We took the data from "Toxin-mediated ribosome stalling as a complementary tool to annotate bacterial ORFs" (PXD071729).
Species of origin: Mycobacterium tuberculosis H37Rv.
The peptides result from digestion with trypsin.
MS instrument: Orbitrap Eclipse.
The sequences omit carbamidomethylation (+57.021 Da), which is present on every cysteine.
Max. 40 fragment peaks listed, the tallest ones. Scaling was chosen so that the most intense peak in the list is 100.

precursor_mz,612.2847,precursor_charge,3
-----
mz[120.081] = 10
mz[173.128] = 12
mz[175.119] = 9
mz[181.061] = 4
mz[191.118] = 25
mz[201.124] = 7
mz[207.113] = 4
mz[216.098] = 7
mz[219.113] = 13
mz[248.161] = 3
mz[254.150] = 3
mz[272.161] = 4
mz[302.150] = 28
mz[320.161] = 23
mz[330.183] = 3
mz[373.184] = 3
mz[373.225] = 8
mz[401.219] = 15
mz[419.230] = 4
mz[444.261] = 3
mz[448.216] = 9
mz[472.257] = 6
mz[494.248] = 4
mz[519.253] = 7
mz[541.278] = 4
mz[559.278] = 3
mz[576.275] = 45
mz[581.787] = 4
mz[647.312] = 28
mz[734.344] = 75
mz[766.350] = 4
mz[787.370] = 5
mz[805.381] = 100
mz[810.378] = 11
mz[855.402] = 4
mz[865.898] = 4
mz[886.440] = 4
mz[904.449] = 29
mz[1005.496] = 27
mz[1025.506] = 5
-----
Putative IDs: {"SQAQEEHGLGYCNITK": 0.90}
Modified residues: only the fixed ones; Molecular formula: C76H119N23O28S; Precursor error: +0.4 ppm; Matched intensity: 7%; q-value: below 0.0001; Protein: Probable succinate dehydrogenase [iron-sulfur subunit] (Succinic dehydrogenase) (Rv0247c, O53669); Location: 191-206; Species: Mycobacterium tuberculosis; Measured neutral mass: 1833.832 Da; Stretches of unproven order: S1-Q2, A3-E6, G8-L9, G10-I14, T15-K16
Annotation: b(2) = 216.10 | y(2) = 248.16 | y(10)++ = 581.79 | y(13)-NH3++ = 766.35 | y(14)++ = 810.38 | y(7) = 855.40 | y(15)-NH3++ = 865.90 | y(9) = 1025.51
Looks chimeric with: AFTVASAGASADR (2+), giving y(1) = 175.12 | b(2) = 219.11 | b(3) = 320.16 | b(4) = 419.23 | y(4) = 448.22 | y(5) = 519.25 | y(6) = 576.28 | y(7) = 647.31 | y(8) = 734.34 | y(9) = 805.38 | y(10) = 904.45 | y(11) = 1005.50